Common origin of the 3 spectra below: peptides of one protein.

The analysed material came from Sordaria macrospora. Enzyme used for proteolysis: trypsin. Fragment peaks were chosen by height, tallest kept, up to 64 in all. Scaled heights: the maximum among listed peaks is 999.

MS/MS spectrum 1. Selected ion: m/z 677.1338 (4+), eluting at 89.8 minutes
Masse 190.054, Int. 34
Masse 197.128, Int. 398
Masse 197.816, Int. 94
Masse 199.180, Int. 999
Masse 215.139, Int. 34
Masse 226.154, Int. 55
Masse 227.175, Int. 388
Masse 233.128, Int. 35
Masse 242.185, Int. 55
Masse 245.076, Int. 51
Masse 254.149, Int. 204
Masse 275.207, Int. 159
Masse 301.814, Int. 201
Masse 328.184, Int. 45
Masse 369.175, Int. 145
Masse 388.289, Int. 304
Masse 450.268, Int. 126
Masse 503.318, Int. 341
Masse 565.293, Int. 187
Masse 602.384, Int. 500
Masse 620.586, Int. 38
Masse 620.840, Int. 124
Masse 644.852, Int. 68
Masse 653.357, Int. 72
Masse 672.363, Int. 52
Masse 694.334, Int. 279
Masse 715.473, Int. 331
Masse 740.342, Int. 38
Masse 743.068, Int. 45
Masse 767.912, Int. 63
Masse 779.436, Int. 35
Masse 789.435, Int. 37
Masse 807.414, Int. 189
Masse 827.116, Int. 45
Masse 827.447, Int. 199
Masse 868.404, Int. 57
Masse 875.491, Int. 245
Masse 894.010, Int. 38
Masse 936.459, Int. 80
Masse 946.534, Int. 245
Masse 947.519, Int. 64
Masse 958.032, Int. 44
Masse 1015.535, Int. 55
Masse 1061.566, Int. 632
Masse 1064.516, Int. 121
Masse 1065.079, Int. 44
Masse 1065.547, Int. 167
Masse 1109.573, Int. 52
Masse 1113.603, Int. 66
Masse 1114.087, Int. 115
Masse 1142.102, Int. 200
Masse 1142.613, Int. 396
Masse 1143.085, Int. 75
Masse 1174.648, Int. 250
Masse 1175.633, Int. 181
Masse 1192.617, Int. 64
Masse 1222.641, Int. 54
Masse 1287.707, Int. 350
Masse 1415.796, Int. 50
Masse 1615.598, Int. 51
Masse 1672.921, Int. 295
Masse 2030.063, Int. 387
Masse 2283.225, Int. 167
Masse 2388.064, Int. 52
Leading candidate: ILPVGPVDEIEQKLIDAC[Carbamidomethyl]LVDLKK 0.99
Matched peaks: a2 at 199.180; y9 at 1061.566; y5 at 602.384; internal PV at 197.128; y20²⁺+i at 1142.613; b2 at 227.175; y17 at 2030.063; y23-H2O²⁺ at 1287.707; y4 at 503.318; y6 at 715.473; y3 at 388.289; y14 at 1672.921; y10 at 1174.648; y7 at 875.491; y8 at 946.534; internal PVG at 254.149; y20²⁺ at 1142.102; internal PVGPVD at 565.293; y20 at 2283.225; y2 at 275.207; internal GPVD at 369.175; internal PVGPV at 450.268; y19²⁺ at 1113.603; internal KL at 242.185; y17²⁺ at 1015.535; internal DE at 245.076; internal LVD at 328.184; y22³⁺ at 827.116; y18²⁺ at 1065.079; y16²⁺ at 958.032; y22⁴⁺ at 620.586

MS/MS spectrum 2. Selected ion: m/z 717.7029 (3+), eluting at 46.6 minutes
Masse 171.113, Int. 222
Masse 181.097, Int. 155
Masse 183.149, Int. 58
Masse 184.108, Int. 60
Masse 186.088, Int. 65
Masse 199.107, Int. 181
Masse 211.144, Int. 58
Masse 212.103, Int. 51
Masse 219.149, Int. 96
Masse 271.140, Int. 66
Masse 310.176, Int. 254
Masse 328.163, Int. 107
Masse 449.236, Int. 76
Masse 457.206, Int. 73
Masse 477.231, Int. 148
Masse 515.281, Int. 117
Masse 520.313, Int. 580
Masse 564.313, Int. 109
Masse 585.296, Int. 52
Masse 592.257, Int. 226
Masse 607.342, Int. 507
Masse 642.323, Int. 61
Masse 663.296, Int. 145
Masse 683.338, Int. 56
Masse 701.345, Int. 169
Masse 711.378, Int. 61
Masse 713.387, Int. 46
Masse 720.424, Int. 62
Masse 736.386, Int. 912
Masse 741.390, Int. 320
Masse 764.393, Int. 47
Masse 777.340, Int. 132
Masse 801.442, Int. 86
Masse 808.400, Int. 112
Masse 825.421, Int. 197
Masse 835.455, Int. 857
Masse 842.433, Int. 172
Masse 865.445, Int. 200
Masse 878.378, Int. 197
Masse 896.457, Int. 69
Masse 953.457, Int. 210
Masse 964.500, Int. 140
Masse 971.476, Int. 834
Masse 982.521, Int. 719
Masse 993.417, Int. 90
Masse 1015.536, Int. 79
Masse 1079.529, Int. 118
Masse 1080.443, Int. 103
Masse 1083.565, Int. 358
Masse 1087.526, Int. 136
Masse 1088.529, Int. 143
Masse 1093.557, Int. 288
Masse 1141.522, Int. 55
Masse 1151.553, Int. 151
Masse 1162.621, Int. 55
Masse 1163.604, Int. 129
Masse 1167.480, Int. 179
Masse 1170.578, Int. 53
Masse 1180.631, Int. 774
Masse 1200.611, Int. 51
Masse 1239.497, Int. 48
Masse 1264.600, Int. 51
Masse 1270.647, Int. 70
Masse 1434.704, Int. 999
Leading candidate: AAQGEKGVTEPTFVESPLYK 0.99
Matched peaks: y6 at 736.386; y7 at 835.455; b10 at 971.476; y10 at 1180.631; y8 at 982.521; y4 at 520.313; y5 at 607.342; y9 at 1083.565; b8 at 741.390; y2 at 310.176; internal PT-CO at 171.113; b10-H2O at 953.457; b9-NH3 at 825.421; internal PT at 199.107; b9 at 842.433; internal PT-H2O at 181.097; b12-H2O at 1151.553; b10-H2O²⁺ at 477.231; y8-H2O at 964.500; y10-NH3 at 1163.604; b4 at 328.163; b5 at 457.206; b3 at 271.140; internal QG at 186.088; b7 at 642.323; internal PL at 211.144; internal PL-CO at 183.149; y10-H2O at 1162.621; b6 at 585.296

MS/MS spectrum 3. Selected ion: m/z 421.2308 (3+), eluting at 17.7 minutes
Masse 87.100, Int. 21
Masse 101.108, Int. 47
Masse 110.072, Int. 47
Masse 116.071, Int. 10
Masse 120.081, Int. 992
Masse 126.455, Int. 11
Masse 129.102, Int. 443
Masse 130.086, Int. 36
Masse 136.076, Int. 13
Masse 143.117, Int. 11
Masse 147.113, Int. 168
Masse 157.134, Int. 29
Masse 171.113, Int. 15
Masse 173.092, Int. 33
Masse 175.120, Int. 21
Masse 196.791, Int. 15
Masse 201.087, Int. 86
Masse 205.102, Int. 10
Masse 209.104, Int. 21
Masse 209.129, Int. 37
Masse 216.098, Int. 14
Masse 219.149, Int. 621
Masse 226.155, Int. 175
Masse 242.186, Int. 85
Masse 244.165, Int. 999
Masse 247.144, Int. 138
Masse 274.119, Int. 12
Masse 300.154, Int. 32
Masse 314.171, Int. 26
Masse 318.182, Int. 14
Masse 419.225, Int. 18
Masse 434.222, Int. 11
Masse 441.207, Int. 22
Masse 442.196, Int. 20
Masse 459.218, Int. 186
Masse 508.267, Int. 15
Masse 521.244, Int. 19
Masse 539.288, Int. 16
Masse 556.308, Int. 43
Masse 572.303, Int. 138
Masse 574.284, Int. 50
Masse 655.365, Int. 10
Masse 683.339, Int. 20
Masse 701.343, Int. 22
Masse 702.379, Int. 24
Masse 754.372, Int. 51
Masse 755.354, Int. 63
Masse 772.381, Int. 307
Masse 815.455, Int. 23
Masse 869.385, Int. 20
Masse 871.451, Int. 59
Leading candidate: FVAEIKNTDPK 0.99
Matched peaks: y2 at 244.165; immonium F at 120.081; a2 at 219.149; y1-H2O at 129.102; internal KNTD at 459.218; y2-H2O at 226.155; y1 at 147.113; b2 at 247.144; internal AE at 201.087; internal IK at 242.186; y5 at 574.284; immonium K at 101.108; y1-NH3 at 130.086; internal AE-CO at 173.092; internal VAE at 300.154; internal AEI at 314.171; y6 at 702.379; y7 at 815.455; internal VA at 171.113; b3 at 318.182; internal NT at 216.098; internal VA-CO at 143.117

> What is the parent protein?
Malate dehydrogenase (SMACR_08400, A0A8S8ZBS2).

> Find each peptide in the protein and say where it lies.
FVAEIKNTDPK (175-185), AAQGEKGVTEPTFVESPLYK (257-276), ILPVGPVDEIEQKLIDACLVDLKK (297-320).

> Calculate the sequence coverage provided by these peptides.
55 of 335 residues; coverage 16%.